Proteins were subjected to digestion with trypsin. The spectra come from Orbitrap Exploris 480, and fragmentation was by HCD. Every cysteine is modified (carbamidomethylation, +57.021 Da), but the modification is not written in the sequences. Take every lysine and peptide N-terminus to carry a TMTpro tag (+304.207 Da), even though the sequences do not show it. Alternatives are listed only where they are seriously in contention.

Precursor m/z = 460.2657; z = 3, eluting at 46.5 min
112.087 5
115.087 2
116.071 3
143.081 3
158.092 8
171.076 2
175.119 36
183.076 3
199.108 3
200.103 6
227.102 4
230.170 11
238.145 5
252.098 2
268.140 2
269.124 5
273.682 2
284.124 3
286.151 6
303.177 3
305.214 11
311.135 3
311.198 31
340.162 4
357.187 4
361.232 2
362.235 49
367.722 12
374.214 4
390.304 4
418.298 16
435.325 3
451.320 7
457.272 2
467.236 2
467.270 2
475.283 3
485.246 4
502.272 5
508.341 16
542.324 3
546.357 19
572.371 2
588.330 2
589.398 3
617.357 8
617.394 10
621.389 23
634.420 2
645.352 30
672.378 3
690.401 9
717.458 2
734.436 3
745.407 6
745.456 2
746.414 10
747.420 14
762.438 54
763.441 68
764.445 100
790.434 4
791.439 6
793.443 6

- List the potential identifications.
  GP[Oxidation]P[Oxidation]GP[Oxidation]P[Oxidation]GK
Confidence: fairly high

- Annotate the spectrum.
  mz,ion
362.24,b1
311.20,y3^2
645.35,b4
621.39,y3
508.34,y2
367.72,y4^2
305.21,intact tag
617.36,a4
451.32,y1
475.28,b2
734.44,y4
284.12,internal-P[Oxidation]P[Oxidation]G
457.27,b2-H2O
588.33,b3

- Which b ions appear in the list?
  b1, b2, b3 and b4.

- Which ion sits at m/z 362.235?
  Ion: b1. m/z: 362.235. Corresponds to the first residue (G), charge 1+.